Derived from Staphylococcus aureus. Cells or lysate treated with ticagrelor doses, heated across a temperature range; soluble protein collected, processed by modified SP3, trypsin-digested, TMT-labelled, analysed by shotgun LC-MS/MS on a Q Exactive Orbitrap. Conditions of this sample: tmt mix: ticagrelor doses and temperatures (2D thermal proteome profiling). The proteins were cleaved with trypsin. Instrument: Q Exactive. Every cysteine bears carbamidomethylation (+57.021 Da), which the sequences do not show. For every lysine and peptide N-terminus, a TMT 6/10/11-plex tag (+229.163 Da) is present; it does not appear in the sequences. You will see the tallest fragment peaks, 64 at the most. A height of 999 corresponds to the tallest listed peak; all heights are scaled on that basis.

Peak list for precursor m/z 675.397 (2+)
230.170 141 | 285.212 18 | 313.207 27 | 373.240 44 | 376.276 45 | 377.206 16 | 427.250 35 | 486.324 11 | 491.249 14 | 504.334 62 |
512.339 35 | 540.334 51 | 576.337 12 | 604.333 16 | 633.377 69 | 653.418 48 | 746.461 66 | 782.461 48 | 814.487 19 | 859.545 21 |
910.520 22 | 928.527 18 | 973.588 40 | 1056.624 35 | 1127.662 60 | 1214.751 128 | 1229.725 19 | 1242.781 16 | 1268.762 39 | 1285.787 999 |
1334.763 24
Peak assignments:
376.276 → y1 +K
504.334 → y2 +Q
633.377 → y3 +E
746.461 → y4 +I
859.545 → y5 +I
973.588 → y6 +N
377.206 → b1 +M(ox)
491.249 → b2 +N
604.333 → b3 +I
486.324 → y2-H2O
427.250 → b2-CH4SO
540.334 → b3-CH4SO
653.418 → b4-CH4SO
782.461 → b5-CH4SO
910.520 → b6-CH4SO
576.337 → a3
230.170 → cleaved tag
Candidates, best first:
1. M(ox)NIIEQK - 99%
Elemental formula: C53[13C]8H106N12[15N]2O17S; Calculated monoisotopic mass: 1348.7790 Da; Precursor neutral mass: 1348.779 Da; Residues the ladder does not order: none